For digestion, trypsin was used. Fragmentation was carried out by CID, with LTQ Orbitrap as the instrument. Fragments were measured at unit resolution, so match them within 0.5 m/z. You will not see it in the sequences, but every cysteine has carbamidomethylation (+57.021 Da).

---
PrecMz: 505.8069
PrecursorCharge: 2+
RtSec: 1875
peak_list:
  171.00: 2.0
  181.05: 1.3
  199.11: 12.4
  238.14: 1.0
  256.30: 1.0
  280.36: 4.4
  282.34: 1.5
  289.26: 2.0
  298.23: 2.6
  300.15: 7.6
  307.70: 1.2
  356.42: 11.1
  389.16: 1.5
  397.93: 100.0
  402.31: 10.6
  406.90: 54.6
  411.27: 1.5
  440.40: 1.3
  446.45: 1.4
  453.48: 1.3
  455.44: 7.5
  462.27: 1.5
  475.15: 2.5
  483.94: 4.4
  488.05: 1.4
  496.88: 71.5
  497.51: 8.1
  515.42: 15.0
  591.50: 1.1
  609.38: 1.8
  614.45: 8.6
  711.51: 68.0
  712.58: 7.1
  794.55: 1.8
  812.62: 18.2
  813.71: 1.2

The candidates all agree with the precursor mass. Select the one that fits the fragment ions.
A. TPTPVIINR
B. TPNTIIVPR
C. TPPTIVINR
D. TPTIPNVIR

Option A, TPTPVIINR. b and y ions that find a matching peak: 13 for A, 5 for B, 9 for C and 7 for D.

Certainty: 99%
Explained peaks: 199.11 = b2+, 289.26 = y2+, 300.15 = b3+, 356.42 = y6++, 397.93 = y7-H2O++, 402.31 = y3+, 406.90 = y7++, 455.44 = y8++, 496.88 = parent-H2O++, 515.42 = y4+, 609.38 = b6+, 614.45 = y5+, 711.51 = y6+, 712.58 = y6+ M+1, 812.62 = y7+, 813.71 = y7+ M+1